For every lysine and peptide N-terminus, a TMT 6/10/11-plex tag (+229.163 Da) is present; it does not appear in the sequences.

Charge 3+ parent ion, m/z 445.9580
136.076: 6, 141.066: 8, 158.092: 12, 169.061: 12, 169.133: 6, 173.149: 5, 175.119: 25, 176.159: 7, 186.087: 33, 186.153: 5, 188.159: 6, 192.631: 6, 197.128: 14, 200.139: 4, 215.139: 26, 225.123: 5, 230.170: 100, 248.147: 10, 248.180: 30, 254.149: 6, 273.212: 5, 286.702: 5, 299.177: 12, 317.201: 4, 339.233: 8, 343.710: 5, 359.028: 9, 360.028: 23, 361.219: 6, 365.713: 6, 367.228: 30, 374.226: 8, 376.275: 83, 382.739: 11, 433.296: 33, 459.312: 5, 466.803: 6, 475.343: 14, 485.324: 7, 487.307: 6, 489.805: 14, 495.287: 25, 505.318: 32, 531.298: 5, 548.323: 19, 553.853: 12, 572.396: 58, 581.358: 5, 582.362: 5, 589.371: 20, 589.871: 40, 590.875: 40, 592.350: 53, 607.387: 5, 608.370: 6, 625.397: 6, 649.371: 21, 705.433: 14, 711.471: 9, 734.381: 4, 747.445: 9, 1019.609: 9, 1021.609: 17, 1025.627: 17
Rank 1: HQLRPVK
Confidence: firm, 98%
Mods: only the fixed ones | Chemical formula: C55[13C]8H108N16[15N]2O13 | Monoisotopic mass: 1334.8552 Da | Precursor mass error: -2.3 ppm | Explained intensity: 36% | Cleavages seen: 6 of 6 | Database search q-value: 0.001 | From protein: RH64870p (Ucp4A, Q9VX14) | Organism: Drosophila melanogaster | Residues the ladder does not order: none
Fragment ions: tag ion 230.17, b2++ 248.15, y3++ 286.70, a1 339.23, b1 367.23, b4-NH3++ 374.23, y1 376.28, b4++ 382.74, y2 475.34, y6++ 485.32, b2 495.29, y3 572.40, b3 608.37, y4-NH3 711.47, b4-NH3 747.45

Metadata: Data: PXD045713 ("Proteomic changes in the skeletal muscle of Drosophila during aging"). Derived from Drosophila melanogaster. Protease: trypsin. Setup: Orbitrap Fusion, HCD.